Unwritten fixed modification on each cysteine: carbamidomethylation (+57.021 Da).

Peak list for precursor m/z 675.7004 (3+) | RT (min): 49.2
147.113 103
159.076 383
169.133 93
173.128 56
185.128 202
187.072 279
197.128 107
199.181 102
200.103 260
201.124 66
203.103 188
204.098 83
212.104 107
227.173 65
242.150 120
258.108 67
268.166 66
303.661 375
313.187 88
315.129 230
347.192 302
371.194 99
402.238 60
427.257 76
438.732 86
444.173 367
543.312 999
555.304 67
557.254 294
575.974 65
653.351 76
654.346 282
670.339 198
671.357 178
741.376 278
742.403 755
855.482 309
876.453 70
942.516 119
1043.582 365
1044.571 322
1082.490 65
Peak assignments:
147.11: y1 +K
347.19: y3 +AE
543.31: y5 +PV
187.07: b2 +DA
315.13: b3 +Q
444.17: b4 +E
557.25: b5 +L
670.34: b6 +I
741.38: b7 +A
654.35: y6-NH3
159.08: a2
169.13: internal PV-CO
173.13: internal SL-CO
185.13: internal IA
197.13: internal PV
199.18: internal LI-CO
200.10: internal AQ
201.12: internal SL
227.17: internal LI
242.15: internal LQ
258.11: internal QE
268.17: internal PVA
313.19: internal ALQ
371.19: internal QEL
427.26: internal ELIA
Candidate peptides:
#1 DAQELIALQASLTQPVAEK, 99%
Mods: none
Molecular formula: C88H149N23O31
Calculated monoisotopic mass: 2024.0790 Da
Precursor mass error: +0.2 ppm
Backbone bonds with an ion: 9 of 18
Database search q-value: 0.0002
Precursor neutral mass: 2024.079 Da

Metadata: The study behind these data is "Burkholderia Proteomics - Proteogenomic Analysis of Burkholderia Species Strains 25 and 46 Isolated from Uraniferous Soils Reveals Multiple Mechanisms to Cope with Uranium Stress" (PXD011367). The sample originates from Burkholderia sp. H5.7(2011). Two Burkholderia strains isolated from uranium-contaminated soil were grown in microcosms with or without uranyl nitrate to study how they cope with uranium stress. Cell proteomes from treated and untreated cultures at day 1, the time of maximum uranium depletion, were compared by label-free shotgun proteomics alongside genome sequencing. Proteolysis: trypsin. Spectra were acquired on Q Exactive.